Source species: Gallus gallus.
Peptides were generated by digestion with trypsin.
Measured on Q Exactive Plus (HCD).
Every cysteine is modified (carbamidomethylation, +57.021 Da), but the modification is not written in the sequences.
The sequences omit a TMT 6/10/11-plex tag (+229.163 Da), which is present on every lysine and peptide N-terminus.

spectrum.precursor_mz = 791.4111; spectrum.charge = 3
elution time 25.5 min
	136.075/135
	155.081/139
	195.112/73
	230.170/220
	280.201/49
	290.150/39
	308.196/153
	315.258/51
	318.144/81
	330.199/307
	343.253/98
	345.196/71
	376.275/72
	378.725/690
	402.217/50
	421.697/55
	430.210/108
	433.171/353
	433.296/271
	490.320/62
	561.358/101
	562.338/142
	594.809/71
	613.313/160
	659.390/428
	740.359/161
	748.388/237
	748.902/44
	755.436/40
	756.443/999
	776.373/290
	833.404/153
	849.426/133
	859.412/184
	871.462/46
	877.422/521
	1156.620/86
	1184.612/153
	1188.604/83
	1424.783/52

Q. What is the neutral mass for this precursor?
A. Multiplying (m/z − 1.00728) by 3 gives a neutral mass of 2371.211 Da.

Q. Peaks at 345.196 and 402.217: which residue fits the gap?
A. For a gap of 57.021, the match is glycine (G), with residue mass 57.021.

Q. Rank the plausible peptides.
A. DGPNYTPPLPGYDPPEGK, probability 99%

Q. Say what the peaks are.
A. {"136.08": "Imm-Y", "155.08": "int GP", "195.11": "int PP", "230.17": "tag ion", "308.20": "int PPL", "318.14": "int PGY", "330.20": "y4²⁺", "345.20": "b1", "376.28": "y1", "378.73": "y5²⁺", "402.22": "b2", "433.17": "int PGYD", "433.30": "y2", "562.34": "y3", "594.81": "y9²⁺", "613.31": "b4", "659.39": "y4", "756.44": "y5", "776.37": "b5", "849.43": "a6", "859.41": "b6-H2O", "871.46": "y6", "877.42": "b6", "1156.62": "a9", "1184.61": "b9", "1188.60": "y9"}

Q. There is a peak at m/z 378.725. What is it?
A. The m/z 378.725 peak is y5²⁺, meaning the last 5 residues (PPEGK), charge 2+.